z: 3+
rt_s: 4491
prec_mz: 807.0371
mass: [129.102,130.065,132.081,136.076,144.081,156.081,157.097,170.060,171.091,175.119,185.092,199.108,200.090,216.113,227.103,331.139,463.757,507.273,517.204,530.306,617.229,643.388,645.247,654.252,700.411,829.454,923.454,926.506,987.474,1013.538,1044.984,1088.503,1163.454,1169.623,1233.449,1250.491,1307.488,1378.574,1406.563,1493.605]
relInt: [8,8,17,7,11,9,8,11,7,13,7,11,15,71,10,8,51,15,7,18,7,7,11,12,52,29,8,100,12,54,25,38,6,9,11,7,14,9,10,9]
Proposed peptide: [Carbamidomethyl]-WSDEC[Carbamidomethyl]REETGVSPEGINQLR [80%]
Peak identities:
m/z 129.10: int(GV-CO)
m/z 157.10: int(GV)
m/z 175.12: y1+
m/z 185.09: int(SP)
m/z 199.11: int(PE-CO)
m/z 216.11: a1+
m/z 227.10: int(PE)
m/z 331.14: b2+
m/z 463.76: y8++
m/z 507.27: y9++
m/z 530.31: y4+
m/z 617.23: b9-NH3++
m/z 643.39: y5+
m/z 645.25: b10-H2O++
m/z 654.25: b10++
m/z 700.41: y6+
m/z 829.45: y7+
m/z 926.51: y8+
m/z 987.47: y17++
m/z 1013.54: y9+
m/z 1044.98: y18++
m/z 1088.50: y19++
m/z 1169.62: y11+
m/z 1233.45: b9-NH3+
m/z 1307.49: b10+
m/z 1378.57: a11+
m/z 1406.56: b11+
m/z 1493.61: b12+

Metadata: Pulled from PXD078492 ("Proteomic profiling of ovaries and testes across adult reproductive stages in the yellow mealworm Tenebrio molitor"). The sample originates from Tenebrio molitor. Conditions of this sample: material: ovary; time: 1 days post-eclosion. The protease here was trypsin. Instrument = Q Exactive HF; fragmentation = HCD.